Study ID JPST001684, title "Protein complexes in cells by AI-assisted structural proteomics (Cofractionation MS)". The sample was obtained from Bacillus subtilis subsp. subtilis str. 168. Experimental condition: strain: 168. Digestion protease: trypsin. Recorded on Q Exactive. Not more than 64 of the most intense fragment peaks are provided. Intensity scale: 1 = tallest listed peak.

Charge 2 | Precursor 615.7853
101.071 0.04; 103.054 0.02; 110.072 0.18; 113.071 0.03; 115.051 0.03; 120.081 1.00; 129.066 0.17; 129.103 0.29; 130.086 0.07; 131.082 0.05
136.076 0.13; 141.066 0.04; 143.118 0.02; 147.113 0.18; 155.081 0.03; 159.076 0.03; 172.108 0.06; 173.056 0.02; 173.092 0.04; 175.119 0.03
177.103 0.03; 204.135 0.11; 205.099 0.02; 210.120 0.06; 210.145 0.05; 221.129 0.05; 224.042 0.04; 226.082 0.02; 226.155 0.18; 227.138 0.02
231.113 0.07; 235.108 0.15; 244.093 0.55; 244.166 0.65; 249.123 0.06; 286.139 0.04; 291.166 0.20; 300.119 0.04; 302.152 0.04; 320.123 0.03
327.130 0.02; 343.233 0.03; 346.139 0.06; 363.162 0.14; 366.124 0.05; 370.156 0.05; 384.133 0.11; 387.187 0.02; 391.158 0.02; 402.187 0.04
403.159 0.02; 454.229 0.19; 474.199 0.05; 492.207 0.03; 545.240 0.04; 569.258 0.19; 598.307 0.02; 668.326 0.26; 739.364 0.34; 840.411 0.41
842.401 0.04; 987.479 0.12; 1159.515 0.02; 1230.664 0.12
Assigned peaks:
  101.071 a2
  120.081 immonium F
  129.066 b2
  129.103 y1-H2O
  130.086 y1-NH3
  136.076 immonium Y
  147.113 y1
  155.081 int TA-H2O
  173.056 int GD
  173.092 int TA
  204.135 y2
  221.129 int FT-CO
  226.082 b3-H2O
  231.113 int FT-H2O
  244.093 b3
  249.123 int FT
  286.139 int AVD
  291.166 y3
  320.123 int GDF
  387.187 int TAVD
  391.158 b4
  454.229 y4
  474.199 b5-H2O
  492.207 b5
  545.240 b6-H2O
  569.258 y5
  668.326 y6
  739.364 y7
  840.411 y8
  987.479 y9
Possible peptides:
* AGDFTAVDYSGK (high, 99%)
Formula: C54H79N13O20 | Share of listed intensity explained: 66% | Source protein: Transketolase (tkt, P45694) | Precursor neutral mass: 1229.556 Da